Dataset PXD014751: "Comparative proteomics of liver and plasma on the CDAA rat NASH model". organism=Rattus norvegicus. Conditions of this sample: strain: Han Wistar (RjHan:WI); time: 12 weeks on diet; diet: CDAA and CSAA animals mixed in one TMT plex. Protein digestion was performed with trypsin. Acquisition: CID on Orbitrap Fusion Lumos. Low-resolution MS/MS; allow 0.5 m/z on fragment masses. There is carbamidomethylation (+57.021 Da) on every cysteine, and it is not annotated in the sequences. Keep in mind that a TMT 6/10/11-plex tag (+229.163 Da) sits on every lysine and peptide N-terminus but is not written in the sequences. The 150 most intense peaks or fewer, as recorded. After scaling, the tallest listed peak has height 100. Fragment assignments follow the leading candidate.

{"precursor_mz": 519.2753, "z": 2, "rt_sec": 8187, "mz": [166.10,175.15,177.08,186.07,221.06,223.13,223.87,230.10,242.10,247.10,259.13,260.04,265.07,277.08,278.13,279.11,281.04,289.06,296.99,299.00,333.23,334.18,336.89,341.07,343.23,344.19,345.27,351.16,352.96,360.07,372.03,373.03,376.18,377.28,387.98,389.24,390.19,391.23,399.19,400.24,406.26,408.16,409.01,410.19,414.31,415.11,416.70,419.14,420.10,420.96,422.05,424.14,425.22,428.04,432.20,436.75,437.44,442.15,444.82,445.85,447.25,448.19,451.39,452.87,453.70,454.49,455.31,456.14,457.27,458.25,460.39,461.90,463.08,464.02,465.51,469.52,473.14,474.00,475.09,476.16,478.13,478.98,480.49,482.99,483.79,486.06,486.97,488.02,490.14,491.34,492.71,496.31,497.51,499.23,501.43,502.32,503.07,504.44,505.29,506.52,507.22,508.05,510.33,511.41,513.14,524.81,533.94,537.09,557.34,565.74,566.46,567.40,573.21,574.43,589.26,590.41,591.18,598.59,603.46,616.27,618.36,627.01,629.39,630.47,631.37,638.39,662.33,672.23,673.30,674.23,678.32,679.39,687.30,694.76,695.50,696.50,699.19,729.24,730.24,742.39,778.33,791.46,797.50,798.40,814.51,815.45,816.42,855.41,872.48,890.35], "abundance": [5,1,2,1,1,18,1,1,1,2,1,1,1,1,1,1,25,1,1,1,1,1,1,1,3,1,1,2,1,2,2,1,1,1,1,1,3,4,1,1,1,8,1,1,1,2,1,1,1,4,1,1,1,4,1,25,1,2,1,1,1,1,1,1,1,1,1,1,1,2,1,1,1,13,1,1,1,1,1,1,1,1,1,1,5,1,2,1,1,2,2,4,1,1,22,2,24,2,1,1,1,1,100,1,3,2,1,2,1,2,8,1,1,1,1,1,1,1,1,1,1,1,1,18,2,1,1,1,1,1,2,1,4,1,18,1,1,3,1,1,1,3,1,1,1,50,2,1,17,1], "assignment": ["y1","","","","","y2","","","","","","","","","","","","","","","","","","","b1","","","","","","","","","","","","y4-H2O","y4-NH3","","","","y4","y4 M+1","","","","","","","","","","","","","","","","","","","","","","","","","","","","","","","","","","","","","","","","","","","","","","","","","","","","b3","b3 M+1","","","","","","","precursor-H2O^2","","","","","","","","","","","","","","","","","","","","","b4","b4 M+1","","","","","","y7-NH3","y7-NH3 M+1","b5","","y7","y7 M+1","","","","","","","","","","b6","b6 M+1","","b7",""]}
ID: IGTEGQGF
Conf.: 99%
Calculated mass: 1036.5392 Da; Precursor error: -3.1 ppm; Intensity explained: 55%; Order not shown by the fragments: G2-T3